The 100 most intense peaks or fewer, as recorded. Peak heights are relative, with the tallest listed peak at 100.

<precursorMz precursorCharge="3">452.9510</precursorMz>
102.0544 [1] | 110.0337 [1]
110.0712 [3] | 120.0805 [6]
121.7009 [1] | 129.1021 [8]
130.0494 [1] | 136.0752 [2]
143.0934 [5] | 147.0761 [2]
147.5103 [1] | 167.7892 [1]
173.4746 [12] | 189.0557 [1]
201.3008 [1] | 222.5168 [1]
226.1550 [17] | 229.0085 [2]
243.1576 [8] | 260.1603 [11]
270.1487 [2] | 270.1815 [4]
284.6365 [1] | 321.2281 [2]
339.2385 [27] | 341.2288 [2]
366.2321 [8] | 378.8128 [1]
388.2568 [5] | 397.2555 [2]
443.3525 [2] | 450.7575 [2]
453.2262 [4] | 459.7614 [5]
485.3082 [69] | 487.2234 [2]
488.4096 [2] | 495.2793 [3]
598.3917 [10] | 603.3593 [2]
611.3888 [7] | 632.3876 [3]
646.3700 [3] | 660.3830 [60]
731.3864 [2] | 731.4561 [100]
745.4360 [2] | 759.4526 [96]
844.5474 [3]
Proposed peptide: LARVYGVIPKIQ
Chance of being right: 99%
Other contenders: nothing close
Modified residues: none | Error: +1.7 ppm | Share of listed intensity explained: 81% | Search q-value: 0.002 | From protein: Ribonuclease T2 (RNASET2, O00584) | Location: 172-183 | Organism: Homo sapiens | Observed mass: 1355.831 Da
Fragment matches: a7 (731.4561); b7 (759.4526); y4 (485.3082); b6 (660.3830); internal-IPK (339.2385); internal-PK (226.1550); y2 (260.1603); y5 (598.3917); y4++ (243.1576); y3 (388.2568); internal-GVI (270.1815); a6 (632.3876); y1 (147.0761); b5 (603.3593); b3 (341.2288); Imm-Y (136.0752); y1-NH3 (130.0494)

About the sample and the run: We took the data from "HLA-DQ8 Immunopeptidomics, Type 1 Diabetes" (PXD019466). Biological source: Homo sapiens. Experimental condition: material: B lymphoblastoid cells (EBV-transformed), HLA-DQ8 immunopurified peptides; extract: anti-HLA-DQ immunoaffinity, acid elution. The spectra come from peptides that were not subjected to protease digestion. MS instrument: Orbitrap Fusion.